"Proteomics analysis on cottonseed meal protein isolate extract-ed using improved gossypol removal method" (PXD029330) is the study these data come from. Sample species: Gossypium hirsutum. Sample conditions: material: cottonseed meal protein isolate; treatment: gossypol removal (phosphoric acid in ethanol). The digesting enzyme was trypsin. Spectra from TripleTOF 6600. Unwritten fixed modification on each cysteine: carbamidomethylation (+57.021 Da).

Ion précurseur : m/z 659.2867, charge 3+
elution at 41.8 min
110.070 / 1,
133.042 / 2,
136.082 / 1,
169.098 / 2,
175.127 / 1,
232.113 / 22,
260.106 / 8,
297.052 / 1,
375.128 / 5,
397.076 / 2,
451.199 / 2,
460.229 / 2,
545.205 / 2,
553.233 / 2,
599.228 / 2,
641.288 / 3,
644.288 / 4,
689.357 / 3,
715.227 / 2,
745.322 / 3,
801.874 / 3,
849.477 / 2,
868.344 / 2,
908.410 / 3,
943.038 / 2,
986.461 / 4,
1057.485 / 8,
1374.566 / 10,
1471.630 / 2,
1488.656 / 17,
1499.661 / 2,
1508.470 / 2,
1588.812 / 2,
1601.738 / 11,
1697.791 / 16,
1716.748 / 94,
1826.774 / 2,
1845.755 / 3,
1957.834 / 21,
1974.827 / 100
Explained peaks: 986.461 is y8+, 1057.485 is y9+, 644.288 is y11++, 1374.566 is y12+, 1488.656 is y13+, 1601.738 is y14+, 1716.748 is y15+, 908.410 is y16++, 260.106 is b2+, 375.128 is b3+, 1471.630 is y13-NH3+, 133.042 is a1+, 232.113 is a2+, 110.070 is imm(H)
Peptide: CVDLNSDDAHCGLCALR
P(correct): 99%
Error: +1.8 ppm; Explained intensity: 51%; Bond coverage: 8 of 16